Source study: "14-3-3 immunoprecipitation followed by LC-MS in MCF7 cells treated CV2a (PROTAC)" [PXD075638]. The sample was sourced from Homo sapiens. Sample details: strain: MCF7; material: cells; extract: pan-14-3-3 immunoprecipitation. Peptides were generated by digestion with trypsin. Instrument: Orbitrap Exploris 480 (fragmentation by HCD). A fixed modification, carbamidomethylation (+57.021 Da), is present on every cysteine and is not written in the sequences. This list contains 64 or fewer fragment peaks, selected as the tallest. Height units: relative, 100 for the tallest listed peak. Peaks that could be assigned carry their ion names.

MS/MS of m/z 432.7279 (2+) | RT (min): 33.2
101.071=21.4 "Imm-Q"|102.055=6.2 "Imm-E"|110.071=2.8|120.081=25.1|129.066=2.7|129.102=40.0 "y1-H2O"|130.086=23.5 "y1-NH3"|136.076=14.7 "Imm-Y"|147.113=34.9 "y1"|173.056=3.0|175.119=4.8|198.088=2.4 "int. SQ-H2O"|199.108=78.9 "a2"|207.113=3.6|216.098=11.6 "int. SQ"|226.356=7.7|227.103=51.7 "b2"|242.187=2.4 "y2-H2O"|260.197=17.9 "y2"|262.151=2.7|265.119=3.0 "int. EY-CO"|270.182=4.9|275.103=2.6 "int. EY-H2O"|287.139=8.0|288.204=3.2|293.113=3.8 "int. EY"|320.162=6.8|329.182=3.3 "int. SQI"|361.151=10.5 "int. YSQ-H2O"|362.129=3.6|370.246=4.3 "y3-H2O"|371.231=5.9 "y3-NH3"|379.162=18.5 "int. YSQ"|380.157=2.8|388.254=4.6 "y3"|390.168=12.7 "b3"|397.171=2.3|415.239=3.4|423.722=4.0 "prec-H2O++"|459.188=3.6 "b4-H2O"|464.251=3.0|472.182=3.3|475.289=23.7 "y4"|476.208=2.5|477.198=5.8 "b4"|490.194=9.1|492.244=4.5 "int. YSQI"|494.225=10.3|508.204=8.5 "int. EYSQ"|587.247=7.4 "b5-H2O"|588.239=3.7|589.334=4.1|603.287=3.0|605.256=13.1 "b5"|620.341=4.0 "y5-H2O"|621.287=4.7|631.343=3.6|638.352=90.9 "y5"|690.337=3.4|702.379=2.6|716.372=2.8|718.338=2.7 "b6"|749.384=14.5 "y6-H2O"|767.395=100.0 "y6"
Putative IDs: {"PEYSQIK": "99%"}
Mods: none
Chemical formula: C39H61N9O13
Theoretical neutral mass: 863.4389 Da
Explained intensity: 82%
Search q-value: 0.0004
Protein match: La-related protein 1 (LARP1, Q6PKG0)
Organism: Homo sapiens
Precursor neutral mass: 863.441 Da
Peptide ends: one end was not made by the enzyme
Order taken from the database: none